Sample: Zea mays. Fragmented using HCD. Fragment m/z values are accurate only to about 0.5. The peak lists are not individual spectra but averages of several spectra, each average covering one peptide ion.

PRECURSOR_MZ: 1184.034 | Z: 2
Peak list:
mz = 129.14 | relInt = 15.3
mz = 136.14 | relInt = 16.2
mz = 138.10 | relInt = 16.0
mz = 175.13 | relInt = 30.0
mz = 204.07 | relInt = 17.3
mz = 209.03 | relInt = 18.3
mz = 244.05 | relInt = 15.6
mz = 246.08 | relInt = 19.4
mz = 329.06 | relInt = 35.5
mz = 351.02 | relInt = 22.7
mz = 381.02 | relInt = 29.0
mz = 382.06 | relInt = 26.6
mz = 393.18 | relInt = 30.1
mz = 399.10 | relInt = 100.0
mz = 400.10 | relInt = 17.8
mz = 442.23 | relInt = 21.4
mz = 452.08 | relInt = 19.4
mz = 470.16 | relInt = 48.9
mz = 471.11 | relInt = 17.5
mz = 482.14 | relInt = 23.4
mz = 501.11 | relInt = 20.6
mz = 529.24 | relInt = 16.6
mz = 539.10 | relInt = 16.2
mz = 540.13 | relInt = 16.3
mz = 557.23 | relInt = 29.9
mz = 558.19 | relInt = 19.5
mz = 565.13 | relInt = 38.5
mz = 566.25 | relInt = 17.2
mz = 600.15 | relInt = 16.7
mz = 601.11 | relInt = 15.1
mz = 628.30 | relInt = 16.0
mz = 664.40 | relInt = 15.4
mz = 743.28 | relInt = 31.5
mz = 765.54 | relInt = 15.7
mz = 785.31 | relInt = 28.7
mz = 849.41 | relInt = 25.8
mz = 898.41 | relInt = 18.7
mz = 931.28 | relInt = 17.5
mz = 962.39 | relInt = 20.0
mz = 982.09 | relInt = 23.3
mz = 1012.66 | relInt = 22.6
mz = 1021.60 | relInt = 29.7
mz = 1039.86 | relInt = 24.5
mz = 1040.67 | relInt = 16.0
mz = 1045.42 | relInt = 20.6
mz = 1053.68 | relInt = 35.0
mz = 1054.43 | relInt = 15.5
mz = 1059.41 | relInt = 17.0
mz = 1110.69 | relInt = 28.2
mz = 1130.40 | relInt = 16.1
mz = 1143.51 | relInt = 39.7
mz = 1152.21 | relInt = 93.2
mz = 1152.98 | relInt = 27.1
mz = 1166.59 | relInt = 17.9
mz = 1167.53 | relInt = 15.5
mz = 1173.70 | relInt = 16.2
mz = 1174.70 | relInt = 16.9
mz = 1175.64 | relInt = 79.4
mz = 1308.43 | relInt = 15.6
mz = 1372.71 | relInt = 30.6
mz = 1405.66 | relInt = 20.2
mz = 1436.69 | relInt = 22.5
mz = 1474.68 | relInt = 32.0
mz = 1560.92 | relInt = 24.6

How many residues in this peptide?
23 residues in total.

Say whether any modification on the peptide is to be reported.
Yes, it bears oxidation on M21.

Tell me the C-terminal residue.
Residue: arginine (R).

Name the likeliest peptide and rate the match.
FNHASADGMGAAQFINAVGDM[Oxidation]AR
ID confidence: firm, 99%
Runners-up: nothing close

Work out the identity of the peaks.
399.10 (b3) | 470.16 (b4) | 565.13 (y5) | 1053.68 (y21^2+) | 743.28 (b7) | 393.18 (y3) | 175.13 (y1) | 557.23 (b5) | 1110.69 (y22^2+) | 849.41 (y8) | 1436.69 (y14) | 442.23 (a4) | 1405.66 (b14) | 962.39 (y9) | 246.08 (y2) | 400.10 (b3 iso1) | 471.11 (b4 iso1) | 931.28 (b9) | 566.25 (y5 iso1) | 1059.41 (b11) | 529.24 (a5) | 540.13 (b5-NH3) | 1130.40 (b12) | 628.30 (b6) | 244.05 (b2-H2O) | 664.40 (y6)

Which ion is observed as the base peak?
The ion observed at m/z 399.10 is b3. It represents the first 3 residues (FNH), charge 1+.

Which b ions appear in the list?
b3, b4, b5, b6, b7, b9, b11, b12 and b14.